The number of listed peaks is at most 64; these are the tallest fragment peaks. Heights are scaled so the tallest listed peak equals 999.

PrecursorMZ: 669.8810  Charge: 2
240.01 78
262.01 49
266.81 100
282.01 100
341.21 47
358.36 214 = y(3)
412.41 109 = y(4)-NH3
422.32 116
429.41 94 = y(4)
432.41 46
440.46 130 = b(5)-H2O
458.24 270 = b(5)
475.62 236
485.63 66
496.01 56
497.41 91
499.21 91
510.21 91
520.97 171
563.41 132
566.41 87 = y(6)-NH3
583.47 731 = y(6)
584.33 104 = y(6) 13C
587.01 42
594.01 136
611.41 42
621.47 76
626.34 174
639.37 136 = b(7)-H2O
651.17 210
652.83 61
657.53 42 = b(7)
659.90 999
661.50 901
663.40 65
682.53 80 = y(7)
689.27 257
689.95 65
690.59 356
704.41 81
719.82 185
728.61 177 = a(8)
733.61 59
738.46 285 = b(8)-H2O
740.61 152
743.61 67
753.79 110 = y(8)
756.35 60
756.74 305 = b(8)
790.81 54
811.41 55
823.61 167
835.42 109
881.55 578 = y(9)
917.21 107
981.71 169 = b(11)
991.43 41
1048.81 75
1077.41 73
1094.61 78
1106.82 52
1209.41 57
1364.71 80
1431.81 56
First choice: VGTTVQAVPGANPK, probability 90%
Modified residues: none | Elemental formula: C58H99N17O19 | Theoretical neutral mass: 1337.7303 Da | Precursor mass error: +12.8 ppm | Share of listed intensity explained: 36% | Bond coverage: 6 of 13 | From protein: FlgD Ig-like domain-containing protein (dnl_16770, A0A975GFM2) | Species: Desulfonema limicola

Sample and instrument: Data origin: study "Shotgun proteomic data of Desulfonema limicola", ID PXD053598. Sample source (organism): Desulfonema limicola str. Jadebusen. Protease for the digest: trypsin. MS instrument: Bruker Daltonics amaZon series. MS2 resolution: low (0.5 m/z tolerance).